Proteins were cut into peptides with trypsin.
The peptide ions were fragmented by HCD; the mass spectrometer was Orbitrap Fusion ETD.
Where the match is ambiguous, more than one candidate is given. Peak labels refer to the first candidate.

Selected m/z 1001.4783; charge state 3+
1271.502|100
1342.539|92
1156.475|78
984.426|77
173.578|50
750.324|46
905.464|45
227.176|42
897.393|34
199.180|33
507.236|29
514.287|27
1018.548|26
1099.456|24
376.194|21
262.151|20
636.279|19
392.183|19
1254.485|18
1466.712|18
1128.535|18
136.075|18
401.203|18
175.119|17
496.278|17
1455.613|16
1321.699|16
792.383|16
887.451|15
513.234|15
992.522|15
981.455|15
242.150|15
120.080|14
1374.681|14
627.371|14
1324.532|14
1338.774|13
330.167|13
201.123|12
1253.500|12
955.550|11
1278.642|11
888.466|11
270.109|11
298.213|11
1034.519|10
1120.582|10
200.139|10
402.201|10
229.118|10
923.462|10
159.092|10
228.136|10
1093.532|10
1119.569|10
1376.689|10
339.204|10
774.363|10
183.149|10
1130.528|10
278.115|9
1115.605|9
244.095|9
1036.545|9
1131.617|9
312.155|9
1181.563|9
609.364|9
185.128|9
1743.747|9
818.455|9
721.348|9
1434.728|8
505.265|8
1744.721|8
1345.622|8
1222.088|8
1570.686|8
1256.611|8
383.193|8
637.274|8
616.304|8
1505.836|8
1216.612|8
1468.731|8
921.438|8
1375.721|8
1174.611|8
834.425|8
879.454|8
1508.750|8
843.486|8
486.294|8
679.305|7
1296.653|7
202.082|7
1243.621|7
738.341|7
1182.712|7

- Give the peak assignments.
  y1 +R at 175.119, y2 +S at 262.151, y3 +N at 376.194, y4 +M at 507.236, y5 +E at 636.279, y6 +N at 750.324, y7 +F at 897.393, y8 +S at 984.426, y9 +D at 1099.456, y10 +G at 1156.475, y11 +D at 1271.502, y12 +A at 1342.539, y13 +L at 1455.613, y16 +SSN at 1743.747, b2 +LL at 227.176, b3 +A at 298.213, b5 +SE at 514.287, b6 +I at 627.371, b8 +YD at 905.464, b9 +I at 1018.548, b10 +L at 1131.617, y11-18 at 1253.500, y11-17 at 1254.485, y12-18 at 1324.532, b5-18 at 496.278, b6-18 at 609.364, b8-18 at 887.451, a2 at 199.180, a5 at 486.294, internal LA at 185.128, internal NL-28 at 200.139, internal DI-28 at 201.123, internal SN at 202.082, internal NL at 228.136, internal DI at 229.118, internal LQ at 242.150, internal NE at 244.095, internal SEI-18 at 312.155, internal SEI at 330.167, internal IYD at 392.183, internal LASE at 401.203, internal SSNL at 402.201, internal IYDI at 505.265, imm F at 120.080, imm Y at 136.075

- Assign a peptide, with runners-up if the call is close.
  1) LLASEIYDILQSSNLADGDSFNEMNSR (highly likely, 90%)

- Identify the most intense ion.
  The peak at m/z 1271.502 belongs to y11, i.e. the last 11 residues (DGDSFNEMNSR), charge 1+.

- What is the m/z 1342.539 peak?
  The annotation at m/z 1342.539 is y12, which stands for the last 12 residues (ADGDSFNEMNSR), charge 1+.

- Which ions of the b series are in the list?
  b2, b3, b5, b6, b8, b9 and b10.

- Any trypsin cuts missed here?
  No, none.